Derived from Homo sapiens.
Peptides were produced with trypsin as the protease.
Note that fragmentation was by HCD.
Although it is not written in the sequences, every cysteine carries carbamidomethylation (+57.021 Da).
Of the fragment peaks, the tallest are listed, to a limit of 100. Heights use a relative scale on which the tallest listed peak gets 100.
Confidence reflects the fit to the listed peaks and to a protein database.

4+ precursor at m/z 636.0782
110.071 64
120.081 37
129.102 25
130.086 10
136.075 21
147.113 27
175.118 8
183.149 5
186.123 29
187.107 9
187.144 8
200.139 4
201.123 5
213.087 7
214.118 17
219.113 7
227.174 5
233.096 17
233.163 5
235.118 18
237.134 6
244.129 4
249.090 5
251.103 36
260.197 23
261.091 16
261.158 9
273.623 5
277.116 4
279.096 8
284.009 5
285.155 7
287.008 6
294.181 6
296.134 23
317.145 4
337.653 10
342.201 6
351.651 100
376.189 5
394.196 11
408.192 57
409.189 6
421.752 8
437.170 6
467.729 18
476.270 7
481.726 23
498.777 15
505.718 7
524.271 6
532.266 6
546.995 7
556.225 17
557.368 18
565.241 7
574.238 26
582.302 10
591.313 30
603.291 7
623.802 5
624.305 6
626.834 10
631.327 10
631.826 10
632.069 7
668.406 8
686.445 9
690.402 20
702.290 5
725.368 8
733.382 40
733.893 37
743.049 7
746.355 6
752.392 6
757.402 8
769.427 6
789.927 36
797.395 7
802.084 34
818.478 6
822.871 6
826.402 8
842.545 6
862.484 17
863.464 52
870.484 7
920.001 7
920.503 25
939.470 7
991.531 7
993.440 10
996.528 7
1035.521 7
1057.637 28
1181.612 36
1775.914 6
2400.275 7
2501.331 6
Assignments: 351.651 [b6 2+], 110.071 [imm. H], 408.192 [b7 2+], 863.464 [y15 2+], 733.382 [y13 2+], 120.081 [imm. F], 789.927 [y14 2+], 1181.612 [y10], 591.313 [y10 2+], 147.113 [y1], 574.238 [b5], 920.503 [y16 2+ isotope], 129.102 [y1-H2O], 260.197 [y2], 481.726 [b8 2+], 235.118 [b2], 556.225 [b5-H2O], 631.327 [precursor-H2O 4+], 130.086 [y1-NH3], 582.302 [y10-H2O 2+], 261.158 [LF internal], 797.395 [b14 2+], 213.087 [PD internal], 476.270 [y4], 285.155 [IGN internal], 920.001 [y16 2+], 624.305 [b11 2+ isotope], 623.802 [b11 2+], 702.290 [b6], 233.163 [LF-CO internal], 244.129 [DK internal]
Potential peptides:
  HPDSHQLFIGNLPHEVDKSELK with an M+1 precursor, probable
Mods: none | Bonds covered: 12 of 21 | Species: Homo sapiens